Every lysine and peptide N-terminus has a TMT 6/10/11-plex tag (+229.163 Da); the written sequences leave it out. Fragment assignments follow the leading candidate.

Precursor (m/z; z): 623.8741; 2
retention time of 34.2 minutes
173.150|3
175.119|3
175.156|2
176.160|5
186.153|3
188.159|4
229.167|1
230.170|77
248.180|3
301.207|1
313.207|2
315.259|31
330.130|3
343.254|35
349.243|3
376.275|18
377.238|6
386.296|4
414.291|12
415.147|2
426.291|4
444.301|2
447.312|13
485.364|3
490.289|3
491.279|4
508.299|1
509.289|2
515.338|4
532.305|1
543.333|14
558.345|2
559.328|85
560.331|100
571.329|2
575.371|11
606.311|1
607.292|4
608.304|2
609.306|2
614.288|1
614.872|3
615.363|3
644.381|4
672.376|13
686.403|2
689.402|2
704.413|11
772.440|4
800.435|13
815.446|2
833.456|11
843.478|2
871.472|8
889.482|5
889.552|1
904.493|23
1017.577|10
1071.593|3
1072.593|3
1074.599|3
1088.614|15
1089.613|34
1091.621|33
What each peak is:
| m/z | ion |
|---|---|
| 376.275 | y1 +K |
| 447.312 | y2 +A |
| 575.371 | y3 +Q |
| 704.413 | y4 +E |
| 833.456 | y5 +E |
| 904.493 | y6 +A |
| 343.254 | b1 +L |
| 414.291 | b2 +A |
| 543.333 | b3 +E |
| 672.376 | b4 +E |
| 800.435 | b5 +Q |
| 871.472 | b6 +A |
| 558.345 | y3-NH3 |
| 686.403 | y4-H2O |
| 815.446 | y5-H2O |
| 315.259 | a1 |
| 386.296 | a2 |
| 515.338 | a3 |
| 644.381 | a4 |
| 772.440 | a5 |
| 843.478 | a6 |
| 614.872 | prec-H2O++ |
| 615.363 | prec-NH3++ |
| 330.130 | internal-AEE |
| 230.170 | tag ion |
Possible identities:
1) LAEEQAK: near certain, 99%
Modifications: only the fixed ones
Molecular formula: C49[13C]8H97N11[15N]2O17
Mass error: +0.2 ppm
Matched intensity: 47%
Backbone bonds with an ion: 6 of 6
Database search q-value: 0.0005

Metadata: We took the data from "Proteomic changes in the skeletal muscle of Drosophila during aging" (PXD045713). organism=Drosophila melanogaster. Conditions of this sample: run type: fraction series; strain: w1118; material: thorax (skeletal muscle), male; mixed conditions: age 1 week and 8 weeks; fraction: 10. Digest: trypsin. Instrument: Orbitrap Fusion; fragmentation: HCD.